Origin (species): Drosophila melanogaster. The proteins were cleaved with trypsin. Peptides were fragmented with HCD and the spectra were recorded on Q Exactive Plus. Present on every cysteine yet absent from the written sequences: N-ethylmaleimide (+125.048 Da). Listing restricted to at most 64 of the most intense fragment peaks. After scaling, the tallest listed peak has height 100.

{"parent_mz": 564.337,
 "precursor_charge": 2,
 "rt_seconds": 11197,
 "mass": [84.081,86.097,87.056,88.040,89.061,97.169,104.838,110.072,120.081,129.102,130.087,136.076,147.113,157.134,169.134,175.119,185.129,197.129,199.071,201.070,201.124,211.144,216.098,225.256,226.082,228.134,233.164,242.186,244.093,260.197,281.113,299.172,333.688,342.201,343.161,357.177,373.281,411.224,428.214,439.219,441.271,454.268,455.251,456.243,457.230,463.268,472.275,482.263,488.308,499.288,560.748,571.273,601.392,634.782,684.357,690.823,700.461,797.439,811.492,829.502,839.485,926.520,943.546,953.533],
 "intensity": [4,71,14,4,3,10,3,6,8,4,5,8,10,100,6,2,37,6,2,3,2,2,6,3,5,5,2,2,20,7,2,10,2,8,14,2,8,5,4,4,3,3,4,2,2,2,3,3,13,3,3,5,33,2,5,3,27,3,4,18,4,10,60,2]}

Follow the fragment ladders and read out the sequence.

For precursor m/z 564.337 and charge 2+: neutral mass 1126.659 Da.

Here is the y series, read from the C-terminus and starting from water plus a proton (19.018):
y1 147.113: +128.095 = K
y2 260.197: +113.084 = L/I
y3 373.281: +113.084 = L/I
y4 488.308: +115.027 = D
y5 601.392: +113.084 = L/I
y6 700.461: +99.069 = V
y7 829.502: +129.041 = E
y8 943.546: +114.044 = N
End of the y ladder to MH+: 184.12 = a mass that would fit A + L/I

b series, read from the N-terminus, starting from a proton (1.007):
b2 185.129: +184.122 = a mass that would fit A + L/I
b3 299.172: +114.043 = N
b4 428.214: +129.042 = E

That gives <184.122>NEVLDLLK; these steps do not settle the rest. Mass does not tell L from I, so L stands for either.

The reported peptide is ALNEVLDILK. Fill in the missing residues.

The gap of 184.122 is AL, calculated 184.121.
The peptide's calculated mass is 1126.660 Da.

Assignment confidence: 99%
Ion assignments:
imm K-17 84.081
imm L/I 86.097
imm N 87.056
imm D 88.040
y1-18 129.102
y1-17 130.087
y1 147.113
a2 157.134
b2 185.129
internal NE-28 216.098
internal NE-18 226.082
internal LN 228.134
y2-18 242.186
internal NE 244.093
y2 260.197
b3 299.172
internal EVL 342.201
internal NEV 343.161
internal LNE 357.177
y3 373.281
b4 428.214
internal VLDI 441.271
internal LNEV 456.243
internal EVLD 457.230
y8-18^2 463.268
y8^2 472.275
y4 488.308
y5 601.392
y6 700.461
y7-18 811.492
y7 829.502
y8-17 926.520
y8 943.546